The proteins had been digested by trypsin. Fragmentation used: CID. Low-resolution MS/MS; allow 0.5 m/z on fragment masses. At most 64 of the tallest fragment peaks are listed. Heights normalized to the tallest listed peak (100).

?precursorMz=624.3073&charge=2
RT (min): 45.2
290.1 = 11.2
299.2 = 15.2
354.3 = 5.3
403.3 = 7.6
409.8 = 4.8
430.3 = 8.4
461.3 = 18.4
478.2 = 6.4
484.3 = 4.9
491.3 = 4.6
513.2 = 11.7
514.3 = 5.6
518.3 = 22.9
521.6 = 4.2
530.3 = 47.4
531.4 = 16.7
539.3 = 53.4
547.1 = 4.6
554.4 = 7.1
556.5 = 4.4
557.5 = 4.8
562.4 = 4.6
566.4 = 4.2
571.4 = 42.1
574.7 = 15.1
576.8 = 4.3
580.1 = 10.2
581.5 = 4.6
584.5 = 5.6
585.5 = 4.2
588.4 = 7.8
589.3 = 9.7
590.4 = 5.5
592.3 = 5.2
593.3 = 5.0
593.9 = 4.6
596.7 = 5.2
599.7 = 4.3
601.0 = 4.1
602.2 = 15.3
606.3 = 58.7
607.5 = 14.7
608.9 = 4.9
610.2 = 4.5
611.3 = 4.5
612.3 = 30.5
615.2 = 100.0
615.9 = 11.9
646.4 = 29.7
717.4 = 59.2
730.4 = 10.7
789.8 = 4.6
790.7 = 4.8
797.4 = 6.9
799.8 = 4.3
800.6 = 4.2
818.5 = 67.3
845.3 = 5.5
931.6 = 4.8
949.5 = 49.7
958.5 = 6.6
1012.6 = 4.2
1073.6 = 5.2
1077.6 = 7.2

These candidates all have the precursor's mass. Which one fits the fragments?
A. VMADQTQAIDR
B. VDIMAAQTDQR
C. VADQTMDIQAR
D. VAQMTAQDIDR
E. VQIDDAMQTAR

Answer: D

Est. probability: 99%
Annotated peaks:
290.1,y2
299.2,b3
403.3,y3
409.8,y7^2
430.3,b4
513.2,b5-H2O
518.3,y4
530.3,y9-H2O^2
531.4,b5
539.3,y9^2
574.7,y10^2
602.2,b6
615.2,p-H2O^2
646.4,y5
717.4,y6
730.4,b7
818.5,y7
949.5,y8
958.5,b9
1073.6,b10
1077.6,y9